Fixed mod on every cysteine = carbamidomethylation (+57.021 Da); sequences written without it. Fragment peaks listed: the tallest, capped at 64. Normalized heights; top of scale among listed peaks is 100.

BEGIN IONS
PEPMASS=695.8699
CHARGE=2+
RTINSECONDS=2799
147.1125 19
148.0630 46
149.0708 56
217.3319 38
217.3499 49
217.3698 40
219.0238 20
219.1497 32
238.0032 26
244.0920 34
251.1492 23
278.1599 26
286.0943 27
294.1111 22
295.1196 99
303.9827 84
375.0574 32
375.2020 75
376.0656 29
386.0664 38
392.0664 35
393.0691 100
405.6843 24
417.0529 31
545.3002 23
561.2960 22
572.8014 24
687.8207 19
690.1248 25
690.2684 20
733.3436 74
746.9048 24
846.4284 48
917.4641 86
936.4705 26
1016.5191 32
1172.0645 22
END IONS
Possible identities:
1. VFQVAIGDEREK	very high, 99%
Calculated monoisotopic mass: 1389.7252 Da | Error: +0.0 ppm | Bonds covered: 7 of 11 | Protein match: M-AAA protease-interacting protein 1, mitochondrial (maip1, Q32LQ2) | Position in protein: 194-205 | Protein's organism: Danio rerio | Precursor neutral mass: 1389.725 Da
Explained peaks: 147.1125 is y1 +K, 561.2960 is y4 +ERE, 733.3436 is y6 +GD, 846.4284 is y7 +I, 917.4641 is y8 +A, 1016.5191 is y9 +V, 572.8014 is y10(2+) +Q, 375.2020 is b3 +VFQ, 545.3002 is b5 +VA, 219.1497 is a2

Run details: The material is from Danio rerio. Sample conditions: material: photoreceptor outer segments (retina); genotype: bbs1 knockout; time: adult, 5 months; extract: sucrose gradient enriched outer segments. Proteins were subjected to digestion with trypsin. MS2 spectra: HCD, acquired on Q Exactive HF.